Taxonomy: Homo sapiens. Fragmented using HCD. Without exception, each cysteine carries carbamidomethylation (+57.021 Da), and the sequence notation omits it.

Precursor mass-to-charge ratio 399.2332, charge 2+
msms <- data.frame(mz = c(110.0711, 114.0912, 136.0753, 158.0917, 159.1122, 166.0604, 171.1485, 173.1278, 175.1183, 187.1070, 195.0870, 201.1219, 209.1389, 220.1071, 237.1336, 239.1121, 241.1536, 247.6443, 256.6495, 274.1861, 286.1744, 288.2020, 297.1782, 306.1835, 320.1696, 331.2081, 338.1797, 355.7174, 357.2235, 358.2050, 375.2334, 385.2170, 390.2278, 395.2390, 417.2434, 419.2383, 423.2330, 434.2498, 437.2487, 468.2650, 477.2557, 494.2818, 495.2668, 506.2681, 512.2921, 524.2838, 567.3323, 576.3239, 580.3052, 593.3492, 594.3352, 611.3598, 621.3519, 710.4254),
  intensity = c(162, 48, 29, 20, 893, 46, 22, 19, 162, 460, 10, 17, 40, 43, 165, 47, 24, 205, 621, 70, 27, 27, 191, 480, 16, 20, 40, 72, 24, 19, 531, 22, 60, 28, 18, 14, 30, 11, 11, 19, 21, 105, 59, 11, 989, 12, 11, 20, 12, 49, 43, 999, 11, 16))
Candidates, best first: {"SVVHTVR": "99%"}
Molecular formula: C34H60N12O10
Explained intensity: 94%
Precursor neutral mass: 796.452 Da
Ion assignments: 110.0711 immonium H | 158.0917 y1-NH3 | 159.1122 a2 | 173.1278 internal TV-CO | 175.1183 y1 | 187.1070 b2 | 201.1219 internal TV | 209.1389 internal VH-CO | 237.1336 internal VH | 239.1121 internal HT | 247.6443 y4-H2O^2 | 256.6495 y4^2 | 274.1861 y2 | 286.1744 b3 | 297.1782 y5-H2O^2 | 306.1835 y5^2 | 320.1696 internal VHT-H2O | 338.1797 internal VHT | 355.7174 y6^2 | 357.2235 y3-H2O | 358.2050 y3-NH3 | 375.2334 y3 | 390.2278 precursor-H2O^2 | 395.2390 a4 | 423.2330 b4 | 437.2487 internal VVHT | 494.2818 y4-H2O | 495.2668 y4-NH3 | 506.2681 b5-H2O | 512.2921 y4 | 524.2838 b5 | 593.3492 y5-H2O | 594.3352 y5-NH3 | 611.3598 y5 | 710.4254 y6